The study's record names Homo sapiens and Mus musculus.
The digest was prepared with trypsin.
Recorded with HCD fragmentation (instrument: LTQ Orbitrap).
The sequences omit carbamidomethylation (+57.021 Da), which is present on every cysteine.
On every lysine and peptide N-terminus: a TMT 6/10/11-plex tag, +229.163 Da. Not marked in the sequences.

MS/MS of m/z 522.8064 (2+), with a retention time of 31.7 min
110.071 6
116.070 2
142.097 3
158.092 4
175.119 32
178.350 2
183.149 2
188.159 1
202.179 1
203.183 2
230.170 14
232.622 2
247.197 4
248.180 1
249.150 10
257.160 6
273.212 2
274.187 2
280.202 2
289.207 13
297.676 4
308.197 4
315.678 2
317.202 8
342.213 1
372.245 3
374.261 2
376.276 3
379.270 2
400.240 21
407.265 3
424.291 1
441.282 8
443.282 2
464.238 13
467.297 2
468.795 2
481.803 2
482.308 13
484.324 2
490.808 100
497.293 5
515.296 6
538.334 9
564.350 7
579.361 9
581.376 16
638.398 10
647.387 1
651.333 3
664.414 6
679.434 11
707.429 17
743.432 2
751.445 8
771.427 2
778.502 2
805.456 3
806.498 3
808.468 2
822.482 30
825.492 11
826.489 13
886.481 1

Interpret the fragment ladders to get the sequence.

Precursor neutral mass is 1043.598 Da (m/z 522.8064, charge state 2+).

From a start of water plus a proton (19.018), the y ions read from the C-terminal end:
y1 175.119: +156.101 = R
y2 274.187: +99.068 = V
y4 484.324: +210.137 = a gap that fits L/I + P (order open)
y5 581.376: +97.052 = P
Last y ion to MH+: 463.23 = a gap that fits M(+15.99) + S, after taking off the terminal +229.16 (order open)

We read the b series from the N-terminus, starting from a proton (1.007):
b1 317.202: +316.195 = S with the terminal +229.16
b2 464.238: +147.036 = M(+15.99)
b ion 771.427: +307.189 = an unresolved gap
Between the last b ion and the whole peptide (MH+ - H2O): 255.17 = a gap that fits R + V (order open)

The steps fix SM(+15.99)P(210.137 Da)VR, where a mass stands for residues that they leave open.

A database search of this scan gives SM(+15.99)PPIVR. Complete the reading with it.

PI weighs 210.137, for the gap of 210.137.
Whole peptide: calculated 1043.600 Da, measured 1043.598.

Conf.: very strong
Explained peaks: 175.119 = y1, 274.187 = y2, 484.324 = y4, 581.376 = y5, 317.202 = b1, 464.238 = b2, 771.427 = b5, 158.092 = y1-NH3, 257.160 = y2-NH3, 467.297 = y4-NH3, 564.350 = y5-NH3, 664.414 = y6-CH4SO, 400.240 = b2-CH4SO, 497.293 = b3-CH4SO, 707.429 = b5-CH4SO, 806.498 = b6-CH4SO, 289.207 = a1, 743.432 = a5, 490.808 = prec-CH4SO²⁺, 308.197 = internal PPI, 407.265 = internal PPIV, 230.170 = cleaved tag